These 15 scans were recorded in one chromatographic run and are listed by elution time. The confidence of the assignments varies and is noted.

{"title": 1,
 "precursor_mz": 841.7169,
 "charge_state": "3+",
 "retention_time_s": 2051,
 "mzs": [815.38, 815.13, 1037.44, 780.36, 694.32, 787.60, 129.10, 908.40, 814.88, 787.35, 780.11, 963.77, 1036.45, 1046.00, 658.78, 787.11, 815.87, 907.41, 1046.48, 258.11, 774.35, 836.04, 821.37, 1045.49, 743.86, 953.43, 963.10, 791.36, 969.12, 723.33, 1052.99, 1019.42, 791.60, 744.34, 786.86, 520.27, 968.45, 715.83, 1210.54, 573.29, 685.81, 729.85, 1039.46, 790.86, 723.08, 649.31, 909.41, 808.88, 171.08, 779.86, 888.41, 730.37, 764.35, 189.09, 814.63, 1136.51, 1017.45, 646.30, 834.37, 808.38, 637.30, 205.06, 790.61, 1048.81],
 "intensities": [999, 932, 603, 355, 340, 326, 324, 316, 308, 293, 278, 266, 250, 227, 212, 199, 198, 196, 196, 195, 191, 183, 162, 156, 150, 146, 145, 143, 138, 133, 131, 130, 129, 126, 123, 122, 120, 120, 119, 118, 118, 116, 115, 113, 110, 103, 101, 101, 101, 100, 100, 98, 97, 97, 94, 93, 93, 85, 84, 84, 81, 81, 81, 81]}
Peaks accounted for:
m/z 520.27: y(5)
m/z 649.31: y(6) +E
m/z 764.35: y(7) +N(deam)
m/z 821.37: y(8) +G
m/z 908.40: y(9) +S
m/z 1037.44: y(10) +E
m/z 1136.51: y(11) +V
m/z 573.29: b(5)
m/z 637.30: b(11)²⁺
m/z 694.32: b(12)²⁺ +N
m/z 743.86: b(13)²⁺ +V
m/z 808.38: b(14)²⁺ +E
m/z 129.10: y(1)-H2O
m/z 1019.42: y(10)-H2O
m/z 685.81: b(12)-NH3²⁺
m/z 189.09: a(2)
m/z 836.04: p-NH3³⁺
m/z 808.88: b(14)²⁺ isotope
Peptide: SEKEVKAEEENNVESGN(deam)ETGNTK
Confidence: 90%

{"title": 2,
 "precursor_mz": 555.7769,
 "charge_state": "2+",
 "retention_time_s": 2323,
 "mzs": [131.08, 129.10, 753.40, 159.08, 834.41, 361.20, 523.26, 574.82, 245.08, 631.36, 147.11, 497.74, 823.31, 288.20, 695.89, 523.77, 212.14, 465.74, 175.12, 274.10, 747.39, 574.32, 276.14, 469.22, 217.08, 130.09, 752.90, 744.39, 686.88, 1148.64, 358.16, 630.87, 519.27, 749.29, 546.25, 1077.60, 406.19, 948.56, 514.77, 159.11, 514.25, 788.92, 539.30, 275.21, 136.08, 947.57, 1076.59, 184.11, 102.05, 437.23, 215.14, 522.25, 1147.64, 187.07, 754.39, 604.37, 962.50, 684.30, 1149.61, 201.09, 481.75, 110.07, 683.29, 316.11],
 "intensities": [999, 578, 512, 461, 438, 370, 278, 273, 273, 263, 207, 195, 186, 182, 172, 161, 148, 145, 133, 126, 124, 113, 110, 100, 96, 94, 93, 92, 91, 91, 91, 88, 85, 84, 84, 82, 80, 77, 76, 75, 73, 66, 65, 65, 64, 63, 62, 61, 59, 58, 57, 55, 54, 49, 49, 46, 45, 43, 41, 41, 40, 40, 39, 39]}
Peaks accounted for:
m/z 175.12: y(1) +R
m/z 406.19: y(3) +AC(cam)
m/z 519.27: y(4) +L
m/z 747.39: y(6) +DL
m/z 834.41: y(7) +S
m/z 962.50: y(8) +K
m/z 481.75: y(8)²⁺
m/z 276.14: b(2) +M(ox)K
m/z 212.14: b(2)-CH4SO
Peptide: M(ox)KSDLLAC(cam)R selected as M+1
Confidence: 90%

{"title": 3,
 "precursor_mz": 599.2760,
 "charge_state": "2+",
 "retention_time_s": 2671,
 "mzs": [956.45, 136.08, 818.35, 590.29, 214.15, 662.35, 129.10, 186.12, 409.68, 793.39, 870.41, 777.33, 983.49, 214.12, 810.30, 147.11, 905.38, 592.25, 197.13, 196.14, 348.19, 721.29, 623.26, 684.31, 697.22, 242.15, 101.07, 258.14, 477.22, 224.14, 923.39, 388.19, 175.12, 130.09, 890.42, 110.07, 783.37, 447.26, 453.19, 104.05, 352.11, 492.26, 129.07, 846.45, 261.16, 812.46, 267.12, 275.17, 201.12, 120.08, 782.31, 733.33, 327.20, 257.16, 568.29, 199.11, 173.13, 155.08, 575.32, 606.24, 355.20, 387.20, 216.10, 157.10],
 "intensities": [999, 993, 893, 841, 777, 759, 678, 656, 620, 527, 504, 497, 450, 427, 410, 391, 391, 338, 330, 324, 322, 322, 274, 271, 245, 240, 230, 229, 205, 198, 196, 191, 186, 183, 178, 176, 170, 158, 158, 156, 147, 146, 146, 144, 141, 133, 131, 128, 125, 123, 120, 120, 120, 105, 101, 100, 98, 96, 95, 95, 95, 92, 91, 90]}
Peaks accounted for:
m/z 147.11: y(1) +K
m/z 275.17: y(2) +Q
m/z 846.45: y(7)
m/z 492.26: y(8)²⁺ +H
m/z 352.11: b(3) +C(pyrocam)AH
m/z 697.22: b(6) +C(cam)QG
m/z 810.30: b(7) +L
m/z 923.39: b(8) +I
m/z 129.10: y(1)-H2O
m/z 130.09: y(1)-NH3
m/z 257.16: y(2)-H2O
m/z 258.14: y(2)-NH3
m/z 905.38: b(8)-H2O
m/z 453.19: b(8)-H2O²⁺
m/z 782.31: a(7)
m/z 101.07: imm(Q)
m/z 110.07: imm(H)
Peptide: C(pyrocam)AHC(cam)QGLIQK
Confidence: 75%

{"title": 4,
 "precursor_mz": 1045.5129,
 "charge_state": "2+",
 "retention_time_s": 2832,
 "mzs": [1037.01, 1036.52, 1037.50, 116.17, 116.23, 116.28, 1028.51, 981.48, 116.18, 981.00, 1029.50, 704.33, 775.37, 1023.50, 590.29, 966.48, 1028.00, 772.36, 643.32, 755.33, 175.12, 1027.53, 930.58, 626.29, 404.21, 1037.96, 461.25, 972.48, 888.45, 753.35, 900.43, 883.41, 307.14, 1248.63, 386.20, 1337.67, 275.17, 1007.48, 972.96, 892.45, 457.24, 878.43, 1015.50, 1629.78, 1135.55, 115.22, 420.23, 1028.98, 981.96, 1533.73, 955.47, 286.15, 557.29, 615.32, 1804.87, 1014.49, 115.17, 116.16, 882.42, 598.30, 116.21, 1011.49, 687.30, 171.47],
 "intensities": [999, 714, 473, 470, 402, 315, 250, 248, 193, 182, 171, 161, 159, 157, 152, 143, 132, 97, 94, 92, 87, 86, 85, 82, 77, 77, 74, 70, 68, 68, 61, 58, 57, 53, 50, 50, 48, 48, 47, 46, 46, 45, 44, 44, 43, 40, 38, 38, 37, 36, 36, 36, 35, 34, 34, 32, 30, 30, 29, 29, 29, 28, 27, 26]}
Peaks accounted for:
m/z 175.12: y(1) +R
m/z 461.25: y(4) +TAN
m/z 590.29: y(5) +E
m/z 753.35: y(6) +Y
m/z 981.48: y(8) +VE
m/z 1533.73: y(13)
m/z 1804.87: y(16) +GIT
m/z 981.00: y(17)²⁺ +R
m/z 286.15: b(2) +ER
m/z 557.29: b(5) +GIT
m/z 1337.67: b(12)
m/z 1629.78: b(14) +YE
m/z 972.48: y(17)-NH3²⁺
m/z 955.47: b(9)-NH3
m/z 892.45: b(16)-H2O²⁺
m/z 1036.52: p-H2O²⁺
m/z 1037.01: p-NH3²⁺
Peptide: ERGITINTSHVEYETANR
Confidence: 65%

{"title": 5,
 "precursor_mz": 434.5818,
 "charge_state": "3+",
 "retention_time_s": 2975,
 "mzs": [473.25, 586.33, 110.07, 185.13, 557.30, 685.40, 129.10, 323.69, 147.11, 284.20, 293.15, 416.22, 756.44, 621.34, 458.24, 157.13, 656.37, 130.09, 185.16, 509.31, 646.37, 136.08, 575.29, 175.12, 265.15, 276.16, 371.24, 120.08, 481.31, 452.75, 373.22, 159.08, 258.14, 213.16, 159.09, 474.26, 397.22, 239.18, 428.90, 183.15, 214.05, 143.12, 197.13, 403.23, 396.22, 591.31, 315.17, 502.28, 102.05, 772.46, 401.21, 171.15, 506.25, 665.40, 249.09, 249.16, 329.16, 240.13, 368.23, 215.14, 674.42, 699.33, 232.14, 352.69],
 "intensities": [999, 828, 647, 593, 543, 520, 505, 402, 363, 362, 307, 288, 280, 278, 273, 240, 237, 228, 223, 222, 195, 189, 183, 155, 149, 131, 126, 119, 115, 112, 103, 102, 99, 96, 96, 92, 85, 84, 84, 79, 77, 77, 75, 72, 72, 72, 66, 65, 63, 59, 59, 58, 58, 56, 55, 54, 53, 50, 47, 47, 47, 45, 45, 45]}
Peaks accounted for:
m/z 175.12: y(1) +R
m/z 401.21: y(3) +PE
m/z 458.24: y(4) +G
m/z 557.30: y(5) +V
m/z 656.37: y(6) +V
m/z 397.22: y(7)²⁺ +H
m/z 396.22: b(4)
m/z 509.31: b(5) +I
m/z 646.37: b(6) +H
m/z 323.69: b(6)²⁺
m/z 373.22: b(7)²⁺ +V
m/z 315.17: b(6)-NH3²⁺
m/z 368.23: a(4)
m/z 481.31: a(5)
m/z 428.90: p-NH3³⁺
m/z 284.20: internal GII
m/z 102.05: imm(E)
m/z 110.07: imm(H)
Peptide: KN(-nh3)GIIHVVGPER
Confidence: 70%

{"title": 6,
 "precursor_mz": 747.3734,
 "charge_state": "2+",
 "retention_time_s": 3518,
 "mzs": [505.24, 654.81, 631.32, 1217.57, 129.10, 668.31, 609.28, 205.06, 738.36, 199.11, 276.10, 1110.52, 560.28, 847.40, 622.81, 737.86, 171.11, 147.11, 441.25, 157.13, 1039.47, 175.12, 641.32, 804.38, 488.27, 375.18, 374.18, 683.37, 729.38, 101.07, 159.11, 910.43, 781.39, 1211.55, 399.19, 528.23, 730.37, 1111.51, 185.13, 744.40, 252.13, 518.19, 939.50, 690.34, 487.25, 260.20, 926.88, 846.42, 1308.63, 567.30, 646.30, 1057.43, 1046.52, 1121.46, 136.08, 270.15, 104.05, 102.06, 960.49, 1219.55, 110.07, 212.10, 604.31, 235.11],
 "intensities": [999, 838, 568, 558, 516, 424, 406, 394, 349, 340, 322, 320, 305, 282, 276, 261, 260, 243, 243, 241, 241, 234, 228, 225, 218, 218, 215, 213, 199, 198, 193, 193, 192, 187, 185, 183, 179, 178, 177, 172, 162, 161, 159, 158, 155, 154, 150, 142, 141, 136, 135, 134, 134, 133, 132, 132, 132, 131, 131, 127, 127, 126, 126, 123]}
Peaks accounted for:
m/z 147.11: y(1) +K
m/z 505.24: y(4) +PNM(ox)
m/z 668.31: y(5) +Y
m/z 781.39: y(6) +L
m/z 910.43: y(7) +E
m/z 1039.47: y(8) +E
m/z 1110.52: y(9) +A
m/z 1211.55: y(10) +T
m/z 654.81: y(11)²⁺ +P
m/z 185.13: b(2) +LA
m/z 129.10: y(1)-H2O
m/z 441.25: y(4)-CH4SO
m/z 604.31: y(5)-CH4SO
m/z 1046.52: y(9)-CH4SO
m/z 622.81: y(11)-CH4SO²⁺
m/z 646.30: y(11)-NH3²⁺
m/z 157.13: a(2)
m/z 737.86: p-H2O²⁺
m/z 738.36: p-NH3²⁺
m/z 252.13: internal APT-H2O
m/z 270.15: internal APT
m/z 399.19: internal PTAE
m/z 528.23: internal PTAEE
m/z 641.32: internal PTAEEL
m/z 102.06: imm(E)
m/z 104.05: imm(M)
m/z 136.08: imm(Y)
Peptide: LAPTAEELYPNM(ox)K selected as M+1
Confidence: 99%

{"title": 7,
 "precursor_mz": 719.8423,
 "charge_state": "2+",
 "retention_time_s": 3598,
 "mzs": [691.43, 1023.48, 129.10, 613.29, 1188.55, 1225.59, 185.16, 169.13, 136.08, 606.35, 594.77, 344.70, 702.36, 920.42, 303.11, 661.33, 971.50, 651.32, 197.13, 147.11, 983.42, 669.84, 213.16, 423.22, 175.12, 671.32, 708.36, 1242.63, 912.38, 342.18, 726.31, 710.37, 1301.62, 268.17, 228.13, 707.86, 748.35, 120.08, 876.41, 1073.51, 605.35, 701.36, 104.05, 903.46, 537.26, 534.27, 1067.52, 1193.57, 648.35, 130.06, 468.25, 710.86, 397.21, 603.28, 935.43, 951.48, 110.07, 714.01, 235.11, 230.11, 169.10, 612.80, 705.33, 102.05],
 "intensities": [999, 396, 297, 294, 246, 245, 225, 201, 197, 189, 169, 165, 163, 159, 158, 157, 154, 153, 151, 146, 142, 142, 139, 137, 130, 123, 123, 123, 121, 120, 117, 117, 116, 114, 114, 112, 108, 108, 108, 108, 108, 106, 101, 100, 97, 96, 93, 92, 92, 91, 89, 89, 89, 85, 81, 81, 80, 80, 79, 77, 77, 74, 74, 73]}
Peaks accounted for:
m/z 147.11: y(1) +K
m/z 912.38: y(7)
m/z 983.42: y(8) +A
m/z 228.13: b(2) +IN
m/z 342.18: b(3) +N
m/z 129.10: y(1)-H2O
m/z 102.05: imm(E)
m/z 104.05: imm(M)
Peptide: INNLAWM(ox)SDETK selected as M+1
Confidence: 85%
Not ruled out: MNGIFQSEEEVR 5%

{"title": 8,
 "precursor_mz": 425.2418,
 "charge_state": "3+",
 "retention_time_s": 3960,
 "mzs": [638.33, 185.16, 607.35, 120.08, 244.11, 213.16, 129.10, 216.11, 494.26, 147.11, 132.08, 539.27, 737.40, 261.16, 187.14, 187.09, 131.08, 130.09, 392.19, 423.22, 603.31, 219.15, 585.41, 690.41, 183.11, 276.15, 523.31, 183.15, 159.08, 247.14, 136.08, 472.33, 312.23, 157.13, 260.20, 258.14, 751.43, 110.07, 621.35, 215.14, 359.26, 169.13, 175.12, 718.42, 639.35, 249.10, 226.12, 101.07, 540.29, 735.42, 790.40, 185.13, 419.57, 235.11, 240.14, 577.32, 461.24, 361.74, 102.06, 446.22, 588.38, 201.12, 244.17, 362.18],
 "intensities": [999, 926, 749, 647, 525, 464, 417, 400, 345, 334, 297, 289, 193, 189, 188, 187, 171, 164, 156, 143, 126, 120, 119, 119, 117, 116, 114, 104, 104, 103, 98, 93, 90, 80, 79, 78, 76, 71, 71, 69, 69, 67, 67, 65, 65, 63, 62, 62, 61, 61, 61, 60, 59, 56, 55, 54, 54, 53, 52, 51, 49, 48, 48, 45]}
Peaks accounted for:
m/z 147.11: y(1) +K
m/z 718.42: y(6)
m/z 129.10: y(1)-H2O
m/z 130.09: y(1)-NH3
m/z 240.14: b(2)-NH3
m/z 120.08: b(2)-H2O²⁺
m/z 419.57: p-NH3³⁺
m/z 101.07: imm(Q)
m/z 102.06: imm(E)
Peptide: KQLDALT(-h2o)EFVK
Confidence: 10%
Not ruled out: KQLDALTE(-h2o)FVK 10%; SIPERMADILK selected as M+1 5%; KQLD(-h2o)ALTEFVK 5%

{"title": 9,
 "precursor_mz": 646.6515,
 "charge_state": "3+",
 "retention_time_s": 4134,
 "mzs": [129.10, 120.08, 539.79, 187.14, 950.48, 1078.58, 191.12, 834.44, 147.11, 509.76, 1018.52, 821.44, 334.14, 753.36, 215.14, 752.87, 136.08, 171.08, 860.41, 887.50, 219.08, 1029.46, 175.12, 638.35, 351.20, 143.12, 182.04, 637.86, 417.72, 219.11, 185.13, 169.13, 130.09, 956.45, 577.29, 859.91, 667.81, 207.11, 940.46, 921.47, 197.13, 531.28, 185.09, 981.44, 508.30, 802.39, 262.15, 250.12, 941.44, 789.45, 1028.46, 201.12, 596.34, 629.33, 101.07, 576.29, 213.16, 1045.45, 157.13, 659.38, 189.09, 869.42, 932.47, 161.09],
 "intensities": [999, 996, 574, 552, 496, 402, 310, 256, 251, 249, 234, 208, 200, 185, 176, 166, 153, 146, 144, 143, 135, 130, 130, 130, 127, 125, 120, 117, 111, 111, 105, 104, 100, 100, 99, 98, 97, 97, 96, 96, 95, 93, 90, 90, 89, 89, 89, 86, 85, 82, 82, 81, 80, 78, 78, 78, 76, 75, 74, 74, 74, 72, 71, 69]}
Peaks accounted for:
m/z 147.11: y(1) +K
m/z 869.42: y(9)
m/z 940.46: y(10) +A
m/z 667.81: y(14)²⁺
m/z 752.87: y(16)²⁺ +GI
m/z 802.39: y(17)²⁺ +V
m/z 859.91: y(18)²⁺ +D
m/z 219.11: b(2) +AF
m/z 334.14: b(3) +D
m/z 860.41: b(9)
m/z 129.10: y(1)-H2O
m/z 130.09: y(1)-NH3
m/z 201.12: y(2)-NH3
m/z 191.12: a(2)
m/z 120.08: imm(F)
m/z 753.36: y(16)²⁺ isotope
Peptide: AFDVGIAEGHAATFSGGMAK selected as M+1
Confidence: 90%

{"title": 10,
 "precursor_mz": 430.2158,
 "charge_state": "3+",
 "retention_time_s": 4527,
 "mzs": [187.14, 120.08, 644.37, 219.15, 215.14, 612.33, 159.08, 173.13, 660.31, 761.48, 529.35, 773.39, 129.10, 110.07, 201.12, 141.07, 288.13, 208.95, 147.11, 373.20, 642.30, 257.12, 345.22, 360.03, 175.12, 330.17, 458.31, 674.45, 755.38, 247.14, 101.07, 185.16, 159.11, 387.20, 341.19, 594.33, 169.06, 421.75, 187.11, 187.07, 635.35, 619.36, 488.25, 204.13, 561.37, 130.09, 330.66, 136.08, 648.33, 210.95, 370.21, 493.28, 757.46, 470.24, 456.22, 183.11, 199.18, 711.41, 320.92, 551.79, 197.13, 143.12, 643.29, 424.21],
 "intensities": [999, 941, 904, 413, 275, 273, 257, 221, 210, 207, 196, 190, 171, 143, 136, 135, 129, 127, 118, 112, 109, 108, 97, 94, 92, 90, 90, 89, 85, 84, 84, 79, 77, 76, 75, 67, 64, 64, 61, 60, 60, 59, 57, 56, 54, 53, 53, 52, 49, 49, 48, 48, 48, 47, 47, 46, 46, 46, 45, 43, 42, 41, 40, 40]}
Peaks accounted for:
m/z 147.11: y(1) +K
m/z 204.13: y(2) +G
m/z 341.19: y(3) +H
m/z 456.22: y(4) +D
m/z 660.31: y(6) +GF
m/z 330.66: y(6)²⁺
m/z 773.39: y(7) +L
m/z 387.20: y(7)²⁺
m/z 551.79: y(10)²⁺ +FT(-h2o)V
m/z 187.07: b(2) +DA
m/z 129.10: y(1)-H2O
m/z 130.09: y(1)-NH3
m/z 187.11: y(2)-NH3
m/z 642.30: y(6)-H2O
m/z 643.29: y(6)-NH3
m/z 755.38: y(7)-H2O
m/z 169.06: b(2)-H2O
m/z 159.08: a(2)
m/z 424.21: p-H2O³⁺
m/z 110.07: imm(H)
m/z 120.08: imm(F)
Peptide: DAFT(-h2o)VLGFDHGK
Confidence: 70%
Not ruled out: D(-h2o)AFTVLGFDHGK 15%

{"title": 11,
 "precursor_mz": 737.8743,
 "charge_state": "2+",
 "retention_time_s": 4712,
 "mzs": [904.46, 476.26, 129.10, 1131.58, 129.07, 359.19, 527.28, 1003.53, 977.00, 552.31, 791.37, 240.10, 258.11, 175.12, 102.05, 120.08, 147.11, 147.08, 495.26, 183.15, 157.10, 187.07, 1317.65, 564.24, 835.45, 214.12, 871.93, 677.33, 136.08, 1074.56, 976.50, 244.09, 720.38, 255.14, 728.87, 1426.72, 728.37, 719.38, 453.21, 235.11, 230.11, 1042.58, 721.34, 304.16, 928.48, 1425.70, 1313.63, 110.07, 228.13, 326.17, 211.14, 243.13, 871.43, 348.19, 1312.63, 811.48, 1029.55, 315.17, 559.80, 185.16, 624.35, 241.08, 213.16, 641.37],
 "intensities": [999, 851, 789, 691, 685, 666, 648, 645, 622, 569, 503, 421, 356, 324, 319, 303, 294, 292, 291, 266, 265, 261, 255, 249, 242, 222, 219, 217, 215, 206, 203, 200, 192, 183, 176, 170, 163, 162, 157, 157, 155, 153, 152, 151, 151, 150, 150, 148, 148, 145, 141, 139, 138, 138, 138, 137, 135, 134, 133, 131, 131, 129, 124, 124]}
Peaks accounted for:
m/z 175.12: y(1) +R
m/z 304.16: y(2) +E
m/z 564.24: y(4) +ME
m/z 677.33: y(5) +I
m/z 791.37: y(6) +N
m/z 904.46: y(7) +L
m/z 1003.53: y(8) +V
m/z 1074.56: y(9) +A
m/z 1131.58: y(10) +G
m/z 1317.65: y(12) +GE
m/z 157.10: b(2) +GV
m/z 214.12: b(3) +G
m/z 453.21: b(6)-H2O
m/z 129.10: a(2)
m/z 728.37: p-H2O²⁺
m/z 228.13: internal GAV
m/z 240.10: internal EGA-H2O
m/z 244.09: internal GEG
m/z 258.11: internal EGA
m/z 102.05: imm(E)
m/z 728.87: p-H2O²⁺ isotope
Peptide: GVGEGAVLNIMEER selected as M+1
Confidence: 99%

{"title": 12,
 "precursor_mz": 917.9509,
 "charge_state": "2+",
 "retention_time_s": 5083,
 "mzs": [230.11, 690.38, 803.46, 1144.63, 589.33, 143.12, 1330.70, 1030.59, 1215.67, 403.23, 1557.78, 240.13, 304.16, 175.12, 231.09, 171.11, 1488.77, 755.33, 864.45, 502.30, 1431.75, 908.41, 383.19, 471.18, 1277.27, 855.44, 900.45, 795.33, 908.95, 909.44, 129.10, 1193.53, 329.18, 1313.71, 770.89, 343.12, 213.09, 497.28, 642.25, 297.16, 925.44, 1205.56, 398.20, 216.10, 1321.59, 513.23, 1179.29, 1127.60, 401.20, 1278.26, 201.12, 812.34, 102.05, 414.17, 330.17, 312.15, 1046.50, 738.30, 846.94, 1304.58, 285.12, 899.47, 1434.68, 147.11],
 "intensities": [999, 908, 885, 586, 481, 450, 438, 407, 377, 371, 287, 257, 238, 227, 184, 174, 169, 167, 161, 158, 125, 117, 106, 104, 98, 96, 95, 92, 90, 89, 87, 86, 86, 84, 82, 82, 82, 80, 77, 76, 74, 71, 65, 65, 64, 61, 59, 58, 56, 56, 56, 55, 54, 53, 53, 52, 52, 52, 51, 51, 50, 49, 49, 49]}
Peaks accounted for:
m/z 147.11: y(1) +K
m/z 1046.50: y(9)
m/z 1193.53: y(10) +M(ox)
m/z 1321.59: y(11) +Q
m/z 1434.68: y(12) +L
m/z 330.17: b(3) +DIT
m/z 401.20: b(4) +A
m/z 129.10: y(1)-H2O
m/z 312.15: b(3)-H2O
m/z 383.19: b(4)-H2O
m/z 201.12: a(2)
m/z 102.05: imm(E)
Peptide: DITALQM(ox)EEAEAEQLK
Confidence: 75%

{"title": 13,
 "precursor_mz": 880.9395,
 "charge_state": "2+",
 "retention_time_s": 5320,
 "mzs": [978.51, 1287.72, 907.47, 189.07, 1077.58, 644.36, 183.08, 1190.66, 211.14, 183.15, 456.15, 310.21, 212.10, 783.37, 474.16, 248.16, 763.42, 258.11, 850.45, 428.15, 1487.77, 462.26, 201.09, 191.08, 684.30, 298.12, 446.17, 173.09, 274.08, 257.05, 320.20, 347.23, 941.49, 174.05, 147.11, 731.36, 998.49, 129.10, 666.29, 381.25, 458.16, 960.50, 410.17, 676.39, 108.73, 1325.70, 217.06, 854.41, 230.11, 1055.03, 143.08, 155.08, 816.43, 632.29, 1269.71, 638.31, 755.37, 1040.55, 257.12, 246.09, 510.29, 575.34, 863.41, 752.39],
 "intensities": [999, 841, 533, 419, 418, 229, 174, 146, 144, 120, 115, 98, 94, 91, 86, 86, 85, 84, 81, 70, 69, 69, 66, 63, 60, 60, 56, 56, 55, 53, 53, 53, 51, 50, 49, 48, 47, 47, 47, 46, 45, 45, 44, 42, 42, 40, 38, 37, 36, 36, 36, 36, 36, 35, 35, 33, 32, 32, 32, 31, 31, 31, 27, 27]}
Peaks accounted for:
m/z 147.11: y(1) +K
m/z 248.16: y(2) +T
m/z 347.23: y(3) +V
m/z 462.26: y(4) +D
m/z 575.34: y(5) +L
m/z 676.39: y(6) +T
m/z 763.42: y(7) +S
m/z 850.45: y(8) +S
m/z 907.47: y(9) +G
m/z 978.51: y(10) +A
m/z 752.39: y(14)²⁺
m/z 201.09: b(2) +EA
m/z 258.11: b(3) +G
m/z 783.37: b(7)
m/z 854.41: b(8) +A
m/z 129.10: y(1)-H2O
m/z 960.50: y(10)-H2O
m/z 183.08: b(2)-H2O
m/z 173.09: a(2)
m/z 230.11: a(3)
m/z 755.37: a(7)
Peptide: EAGWPLEAGSSTLDVTK
Confidence: 75%

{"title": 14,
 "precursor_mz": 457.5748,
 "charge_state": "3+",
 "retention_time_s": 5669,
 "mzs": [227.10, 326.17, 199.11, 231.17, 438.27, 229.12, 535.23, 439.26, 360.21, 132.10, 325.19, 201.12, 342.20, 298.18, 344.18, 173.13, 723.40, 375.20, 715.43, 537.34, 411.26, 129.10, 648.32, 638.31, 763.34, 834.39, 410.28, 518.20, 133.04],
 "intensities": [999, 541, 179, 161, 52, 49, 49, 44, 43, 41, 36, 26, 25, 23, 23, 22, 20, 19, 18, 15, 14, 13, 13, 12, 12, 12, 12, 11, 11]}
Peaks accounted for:
m/z 375.20: y(4)
m/z 535.23: y(5) +C(cam)
m/z 648.32: y(6) +I
m/z 763.34: y(7) +D
m/z 834.39: y(8) +A
m/z 325.19: b(3) +PIN
m/z 438.27: b(4) +L
m/z 537.34: b(5) +V
m/z 723.40: b(7) +AD
m/z 129.10: y(1)-H2O
m/z 518.20: y(5)-NH3
m/z 410.28: a(4)
m/z 133.04: imm(C(cam))
Peptide: PINLVADIC(cam)GNGK
Confidence: 90%

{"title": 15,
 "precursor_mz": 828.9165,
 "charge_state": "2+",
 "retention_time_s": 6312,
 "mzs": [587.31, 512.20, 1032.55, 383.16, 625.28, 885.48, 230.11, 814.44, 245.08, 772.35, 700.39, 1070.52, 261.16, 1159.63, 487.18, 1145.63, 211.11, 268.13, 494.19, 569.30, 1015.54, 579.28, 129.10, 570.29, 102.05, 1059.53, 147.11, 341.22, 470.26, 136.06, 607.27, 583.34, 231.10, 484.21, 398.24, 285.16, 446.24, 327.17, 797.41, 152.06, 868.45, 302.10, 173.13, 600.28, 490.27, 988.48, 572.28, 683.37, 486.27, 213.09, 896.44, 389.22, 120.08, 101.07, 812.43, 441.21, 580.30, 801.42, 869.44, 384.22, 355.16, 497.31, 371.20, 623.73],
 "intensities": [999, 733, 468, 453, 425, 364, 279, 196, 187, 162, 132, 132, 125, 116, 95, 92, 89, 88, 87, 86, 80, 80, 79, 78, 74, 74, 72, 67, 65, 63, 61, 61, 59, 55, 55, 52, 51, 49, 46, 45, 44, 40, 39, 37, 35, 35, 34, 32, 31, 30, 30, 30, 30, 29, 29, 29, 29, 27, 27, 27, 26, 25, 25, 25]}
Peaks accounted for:
m/z 147.11: y(1) +K
m/z 261.16: y(2) +N
m/z 389.22: y(3) +Q
m/z 490.27: y(4) +T
m/z 587.31: y(5) +P
m/z 700.39: y(6) +I
m/z 814.44: y(7) +N
m/z 885.48: y(8) +A
m/z 1032.55: y(9) +F
m/z 1145.63: y(10) +L
m/z 211.11: b(2) +LN(-nh3)
m/z 268.13: b(3) +G
m/z 383.16: b(4) +D
m/z 512.20: b(5) +E
m/z 625.28: b(6) +L
m/z 772.35: b(7) +F
m/z 1070.52: b(10) +ANI
m/z 129.10: y(1)-H2O
m/z 371.20: y(3)-H2O
m/z 569.30: y(5)-H2O
m/z 570.29: y(5)-NH3
m/z 683.37: y(6)-NH3
m/z 797.41: y(7)-NH3
m/z 868.45: y(8)-NH3
m/z 494.19: b(5)-H2O
m/z 607.27: b(6)-H2O
m/z 355.16: a(4)
m/z 484.21: a(5)
m/z 230.11: internal TQ
m/z 245.08: internal DE
m/z 302.10: internal GDE
m/z 327.17: internal PTQ
m/z 441.21: internal PTQN
m/z 446.24: internal LFAN
m/z 101.07: imm(Q)
m/z 102.05: imm(E)
m/z 120.08: imm(F)
Peptide: LN(-nh3)GDELFANIPTQNK
Confidence: 70%

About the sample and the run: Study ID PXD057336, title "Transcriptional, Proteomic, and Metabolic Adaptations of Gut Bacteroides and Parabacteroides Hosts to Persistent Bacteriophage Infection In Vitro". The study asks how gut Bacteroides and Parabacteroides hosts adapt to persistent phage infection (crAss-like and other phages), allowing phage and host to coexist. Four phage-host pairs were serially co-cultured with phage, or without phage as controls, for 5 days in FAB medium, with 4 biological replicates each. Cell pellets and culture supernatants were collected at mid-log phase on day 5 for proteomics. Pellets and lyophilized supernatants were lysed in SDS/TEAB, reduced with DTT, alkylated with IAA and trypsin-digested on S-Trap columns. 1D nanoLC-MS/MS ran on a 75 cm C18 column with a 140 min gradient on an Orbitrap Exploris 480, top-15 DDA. Proteins were proteolysed with trypsin. Instrument and fragmentation method: Orbitrap Exploris 480, HCD.